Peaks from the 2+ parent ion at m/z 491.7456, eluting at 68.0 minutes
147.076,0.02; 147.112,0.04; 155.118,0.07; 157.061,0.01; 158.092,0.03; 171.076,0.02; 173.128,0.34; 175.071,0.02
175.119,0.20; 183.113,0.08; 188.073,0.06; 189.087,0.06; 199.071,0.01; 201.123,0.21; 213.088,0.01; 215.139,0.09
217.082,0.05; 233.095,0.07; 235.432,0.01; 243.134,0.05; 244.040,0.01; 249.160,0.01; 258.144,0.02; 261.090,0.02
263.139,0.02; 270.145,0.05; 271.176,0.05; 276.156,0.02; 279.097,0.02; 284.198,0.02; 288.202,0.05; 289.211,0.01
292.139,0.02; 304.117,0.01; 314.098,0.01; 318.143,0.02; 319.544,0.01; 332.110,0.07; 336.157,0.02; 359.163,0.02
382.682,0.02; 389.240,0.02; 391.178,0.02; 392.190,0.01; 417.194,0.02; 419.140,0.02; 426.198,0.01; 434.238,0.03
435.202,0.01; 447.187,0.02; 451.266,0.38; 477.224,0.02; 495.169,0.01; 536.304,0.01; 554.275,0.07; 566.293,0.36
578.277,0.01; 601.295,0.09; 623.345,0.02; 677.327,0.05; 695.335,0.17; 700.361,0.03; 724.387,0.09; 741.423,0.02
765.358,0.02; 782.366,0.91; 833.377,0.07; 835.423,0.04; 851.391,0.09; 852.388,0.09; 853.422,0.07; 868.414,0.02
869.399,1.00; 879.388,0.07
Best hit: LSSEDYLR
Conf.: 0.99
Modified residues: none | Calculated mass: 981.4767 Da | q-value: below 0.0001 | Organism: Bdellovibrio bacteriovorus | Residues the ladder does not order: none
Matched peaks: 147.08: internal SS-CO | 157.06: internal SS-H2O | 158.09: y1-NH3 | 173.13: a2 | 175.07: internal SS | 175.12: y1 | 183.11: b2-H2O | 189.09: internal SE-CO | 199.07: internal SE-H2O | 201.12: b2 | 217.08: internal SE | 270.15: b3-H2O | 271.18: y2-NH3 | 279.10: internal DY | 288.20: y2 | 314.10: internal SED-H2O | 332.11: internal SED | 382.68: y6-H2O++ | 417.19: b4 | 419.14: internal SSED | 426.20: y7-H2O++ | 434.24: y3-NH3 | 435.20: y7++ | 451.27: y3 | 495.17: internal SEDY | 566.29: y4 | 677.33: y5-H2O | 695.34: y5 | 782.37: y6 | 851.39: y7-H2O | 852.39: y7-H2O isotope | 869.40: y7

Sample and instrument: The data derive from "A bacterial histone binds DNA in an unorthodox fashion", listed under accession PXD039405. The sample: organism: Bdellovibrio bacteriovorus; material: cells; extract: whole cell extract; method: Q Exactive, HCD, 120 min gradient. Peptides were produced with trypsin as the protease. MS2 fragmentation method: HCD.